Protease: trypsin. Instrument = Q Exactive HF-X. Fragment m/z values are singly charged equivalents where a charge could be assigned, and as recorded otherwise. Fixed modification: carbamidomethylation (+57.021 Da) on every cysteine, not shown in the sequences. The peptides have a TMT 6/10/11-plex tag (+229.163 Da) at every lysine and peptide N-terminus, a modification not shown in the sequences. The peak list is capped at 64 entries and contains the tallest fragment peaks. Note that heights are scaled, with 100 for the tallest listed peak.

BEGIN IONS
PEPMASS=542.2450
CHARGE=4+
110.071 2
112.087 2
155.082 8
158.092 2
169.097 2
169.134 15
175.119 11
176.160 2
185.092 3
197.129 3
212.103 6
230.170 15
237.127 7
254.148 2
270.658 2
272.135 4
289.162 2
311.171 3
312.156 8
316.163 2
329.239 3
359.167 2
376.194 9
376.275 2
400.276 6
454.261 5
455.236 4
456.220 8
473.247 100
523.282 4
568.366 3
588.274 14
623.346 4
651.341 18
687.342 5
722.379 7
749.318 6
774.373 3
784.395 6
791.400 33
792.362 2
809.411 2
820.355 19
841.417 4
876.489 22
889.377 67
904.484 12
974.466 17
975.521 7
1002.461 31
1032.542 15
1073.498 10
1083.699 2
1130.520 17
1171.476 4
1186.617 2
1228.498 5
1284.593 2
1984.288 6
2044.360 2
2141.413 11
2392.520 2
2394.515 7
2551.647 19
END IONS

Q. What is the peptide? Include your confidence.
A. SHS[Phospho]QAS[Phospho]LAGPGPVDPSNR [95%]

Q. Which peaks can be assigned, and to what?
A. [(110.071, "H immonium"), (112.087, "R-NH3 immonium"), (155.082, "int GP"), (158.092, "y1-NH3"), (169.134, "int PV-CO"), (175.119, "y1"), (185.092, "int PS"), (197.129, "int PV"), (212.103, "int GPG"), (230.170, "whole tag"), (237.127, "y4++"), (254.148, "int GPV"), (272.135, "y2-NH3"), (289.162, "y2"), (312.156, "int PVD"), (359.167, "y3-NH3"), (376.194, "y3"), (454.261, "b2"), (455.236, "y4-H2O"), (456.220, "y4-NH3"), (473.247, "y4"), (523.282, "b3-H3PO4"), (588.274, "y5"), (651.341, "b4-H3PO4"), (687.342, "y6"), (722.379, "b5-H3PO4"), (749.318, "b4"), (784.395, "y7"), (792.362, "a5"), (820.355, "b5"), (841.417, "y8"), (889.377, "b6-H3PO4"), (1002.461, "b7-H3PO4"), (1073.498, "b8-H3PO4"), (1130.520, "b9-H3PO4"), (1171.476, "b8"), (1228.498, "b9"), (1284.593, "b11-H3PO4")]

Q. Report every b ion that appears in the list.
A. b2, b4, b5, b8 and b9.

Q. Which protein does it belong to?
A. Cingulin (CGN, Q9P2M7), residues 135 to 152.

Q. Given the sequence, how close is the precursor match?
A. The calculated m/z equals 542.2449; accordingly, the error equals +0.1 ppm.

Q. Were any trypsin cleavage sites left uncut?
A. There are none.